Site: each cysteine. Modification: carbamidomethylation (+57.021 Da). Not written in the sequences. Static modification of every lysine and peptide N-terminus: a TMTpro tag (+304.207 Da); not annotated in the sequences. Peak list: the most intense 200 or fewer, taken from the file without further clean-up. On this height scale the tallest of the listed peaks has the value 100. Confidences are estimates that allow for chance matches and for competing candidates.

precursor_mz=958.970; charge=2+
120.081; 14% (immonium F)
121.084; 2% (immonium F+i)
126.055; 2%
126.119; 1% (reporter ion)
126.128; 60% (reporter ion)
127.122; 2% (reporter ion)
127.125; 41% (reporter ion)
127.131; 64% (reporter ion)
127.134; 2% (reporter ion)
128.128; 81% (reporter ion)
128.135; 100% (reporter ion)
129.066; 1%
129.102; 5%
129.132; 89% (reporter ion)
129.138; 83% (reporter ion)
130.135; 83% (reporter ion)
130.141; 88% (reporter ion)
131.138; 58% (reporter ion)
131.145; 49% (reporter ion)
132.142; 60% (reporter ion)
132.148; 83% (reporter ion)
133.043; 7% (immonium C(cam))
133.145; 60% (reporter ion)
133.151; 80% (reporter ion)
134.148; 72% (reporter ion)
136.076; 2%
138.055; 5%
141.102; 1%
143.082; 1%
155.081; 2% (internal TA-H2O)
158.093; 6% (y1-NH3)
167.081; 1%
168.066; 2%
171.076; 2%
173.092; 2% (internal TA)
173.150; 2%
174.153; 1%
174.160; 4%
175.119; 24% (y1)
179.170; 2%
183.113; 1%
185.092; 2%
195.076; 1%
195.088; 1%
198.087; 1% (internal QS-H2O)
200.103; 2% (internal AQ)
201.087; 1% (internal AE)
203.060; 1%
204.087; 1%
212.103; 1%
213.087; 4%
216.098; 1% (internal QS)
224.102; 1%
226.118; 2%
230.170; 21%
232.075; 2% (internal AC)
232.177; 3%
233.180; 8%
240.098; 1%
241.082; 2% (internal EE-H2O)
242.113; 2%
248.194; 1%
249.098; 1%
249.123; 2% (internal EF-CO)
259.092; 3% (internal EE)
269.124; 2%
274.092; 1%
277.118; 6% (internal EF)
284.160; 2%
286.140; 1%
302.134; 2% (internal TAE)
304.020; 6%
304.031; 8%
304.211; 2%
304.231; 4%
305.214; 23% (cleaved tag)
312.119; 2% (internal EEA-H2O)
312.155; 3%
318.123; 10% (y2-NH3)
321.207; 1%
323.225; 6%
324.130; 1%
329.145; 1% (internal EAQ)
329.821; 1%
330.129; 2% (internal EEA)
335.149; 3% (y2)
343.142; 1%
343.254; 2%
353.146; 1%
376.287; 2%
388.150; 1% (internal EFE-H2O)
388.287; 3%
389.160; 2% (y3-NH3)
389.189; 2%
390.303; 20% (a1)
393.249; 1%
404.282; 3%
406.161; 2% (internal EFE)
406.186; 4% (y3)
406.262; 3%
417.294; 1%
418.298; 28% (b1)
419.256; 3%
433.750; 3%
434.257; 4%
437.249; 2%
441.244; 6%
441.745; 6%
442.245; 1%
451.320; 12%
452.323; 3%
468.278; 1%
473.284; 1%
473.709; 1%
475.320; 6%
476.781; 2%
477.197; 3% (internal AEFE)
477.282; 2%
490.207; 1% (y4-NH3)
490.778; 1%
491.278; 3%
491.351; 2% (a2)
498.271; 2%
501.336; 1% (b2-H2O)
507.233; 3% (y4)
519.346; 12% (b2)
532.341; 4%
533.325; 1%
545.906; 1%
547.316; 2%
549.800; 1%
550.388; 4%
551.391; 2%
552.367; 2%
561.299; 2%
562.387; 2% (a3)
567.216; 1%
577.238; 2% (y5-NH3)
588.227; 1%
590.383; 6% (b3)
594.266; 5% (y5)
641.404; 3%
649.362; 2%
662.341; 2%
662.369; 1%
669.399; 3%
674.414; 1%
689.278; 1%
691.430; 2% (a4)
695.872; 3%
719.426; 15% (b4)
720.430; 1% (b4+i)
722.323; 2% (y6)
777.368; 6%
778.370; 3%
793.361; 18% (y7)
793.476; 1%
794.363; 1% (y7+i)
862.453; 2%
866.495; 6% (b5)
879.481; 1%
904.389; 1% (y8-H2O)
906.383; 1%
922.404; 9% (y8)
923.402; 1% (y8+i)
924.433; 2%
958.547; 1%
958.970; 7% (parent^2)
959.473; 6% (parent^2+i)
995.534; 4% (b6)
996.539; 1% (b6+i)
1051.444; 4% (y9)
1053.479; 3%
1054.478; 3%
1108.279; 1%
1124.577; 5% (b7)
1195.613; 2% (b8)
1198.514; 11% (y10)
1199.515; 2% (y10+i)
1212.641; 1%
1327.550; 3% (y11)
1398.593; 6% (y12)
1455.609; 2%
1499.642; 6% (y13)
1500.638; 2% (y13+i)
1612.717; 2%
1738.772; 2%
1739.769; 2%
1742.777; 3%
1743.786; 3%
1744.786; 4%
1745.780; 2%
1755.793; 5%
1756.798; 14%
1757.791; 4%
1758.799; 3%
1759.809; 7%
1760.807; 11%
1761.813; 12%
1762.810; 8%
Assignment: LTAEFEEAQSTACR, very strong
Modified residues: only the fixed ones | Molecular formula: C74[13C]7H130N20[15N]2O29S | Intensity explained: 81% | Protein: Ribosome-binding protein 1 (Rrbp1, F1M853) | Location: 1354-1367

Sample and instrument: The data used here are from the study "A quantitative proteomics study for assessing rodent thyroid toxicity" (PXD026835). Sample: Rattus norvegicus. Recorded for this sample: strain: Wistar (RjHan:WI), male; material: liver; fraction: 2. The digestion used trypsin. Recorded with HCD fragmentation (instrument: Q Exactive HF).